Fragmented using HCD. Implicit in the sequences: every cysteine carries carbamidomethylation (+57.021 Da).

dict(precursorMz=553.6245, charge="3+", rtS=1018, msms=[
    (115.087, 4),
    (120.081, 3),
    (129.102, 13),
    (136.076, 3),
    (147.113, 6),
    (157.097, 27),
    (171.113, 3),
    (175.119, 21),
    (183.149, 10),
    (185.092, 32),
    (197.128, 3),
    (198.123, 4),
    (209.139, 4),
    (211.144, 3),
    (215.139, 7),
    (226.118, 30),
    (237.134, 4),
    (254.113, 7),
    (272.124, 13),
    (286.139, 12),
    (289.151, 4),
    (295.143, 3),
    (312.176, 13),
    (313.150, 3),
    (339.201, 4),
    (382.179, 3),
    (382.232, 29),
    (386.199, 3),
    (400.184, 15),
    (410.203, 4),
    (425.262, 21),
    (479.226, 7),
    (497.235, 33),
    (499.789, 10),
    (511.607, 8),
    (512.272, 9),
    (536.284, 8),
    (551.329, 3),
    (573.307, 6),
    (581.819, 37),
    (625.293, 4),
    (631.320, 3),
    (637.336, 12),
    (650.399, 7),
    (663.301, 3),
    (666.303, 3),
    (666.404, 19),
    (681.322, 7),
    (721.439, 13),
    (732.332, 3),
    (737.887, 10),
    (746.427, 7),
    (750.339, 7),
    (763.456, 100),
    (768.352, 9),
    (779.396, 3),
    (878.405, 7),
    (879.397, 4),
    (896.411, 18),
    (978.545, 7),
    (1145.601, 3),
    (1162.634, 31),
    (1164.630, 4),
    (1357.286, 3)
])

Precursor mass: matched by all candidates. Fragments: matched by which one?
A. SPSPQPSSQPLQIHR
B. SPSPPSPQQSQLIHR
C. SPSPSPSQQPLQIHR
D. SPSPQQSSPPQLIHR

It is A, SPSPQPSSQPLQIHR.

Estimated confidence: 0.98
Fragment assignments:
  175.119 y1
  312.176 y2
  425.262 y3
  666.404 y5
  763.456 y6
  382.232 y6^2
  978.545 y8
  1162.634 y10
  581.819 y10^2
  737.887 y13^2
  185.092 b2
  272.124 b3
  497.235 b5
  681.322 b7
  768.352 b8
  896.411 b9
  746.427 y6-NH3
  1145.601 y10-NH3
  573.307 y10-NH3^2
  637.336 y11-NH3^2
  254.113 b3-H2O
  479.226 b5-H2O
  750.339 b8-H2O
  878.405 b9-H2O
  157.097 a2
  183.149 int PL-CO
  198.123 int PQ-CO
  211.144 int PL
  226.118 int PQ
  313.150 int SPQ
  339.201 int QPL
  400.184 int QPSS
  410.203 int PSPQ
  625.293 int PQPSSQ